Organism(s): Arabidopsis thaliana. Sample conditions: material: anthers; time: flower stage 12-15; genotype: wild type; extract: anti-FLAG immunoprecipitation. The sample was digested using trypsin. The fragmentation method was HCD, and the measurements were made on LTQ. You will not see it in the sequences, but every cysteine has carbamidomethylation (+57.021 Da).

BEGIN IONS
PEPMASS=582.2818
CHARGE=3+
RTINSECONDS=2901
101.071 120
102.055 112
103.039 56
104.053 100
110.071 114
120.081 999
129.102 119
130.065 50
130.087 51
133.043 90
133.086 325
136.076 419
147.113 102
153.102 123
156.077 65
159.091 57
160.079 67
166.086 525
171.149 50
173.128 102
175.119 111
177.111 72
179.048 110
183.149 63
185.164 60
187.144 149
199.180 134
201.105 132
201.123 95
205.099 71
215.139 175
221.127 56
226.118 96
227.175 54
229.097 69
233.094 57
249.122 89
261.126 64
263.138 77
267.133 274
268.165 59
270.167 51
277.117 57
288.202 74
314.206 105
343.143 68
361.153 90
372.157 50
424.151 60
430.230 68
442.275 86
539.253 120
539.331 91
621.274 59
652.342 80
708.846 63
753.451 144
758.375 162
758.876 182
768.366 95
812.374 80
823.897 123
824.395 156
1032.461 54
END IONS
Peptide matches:
- GSVIDQLGYCINSYR 90%
Modifications: only the fixed ones
Chemical formula: C75H117N21O25S
Calculated monoisotopic mass: 1743.8250 Da
Explained intensity: 16%
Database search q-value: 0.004
Residues whose order the peaks leave open: G1-L7, G8-Y9, N12-Y14
What each peak is: {"101.071": "Q immonium", "133.043": "C(cam) immonium", "136.076": "Y immonium", "175.119": "y1", "226.118": "b3-H2O", "261.126": "y4-H2O 2+", "539.253": "y4", "652.342": "y5", "812.374": "y6", "1032.461": "y8"}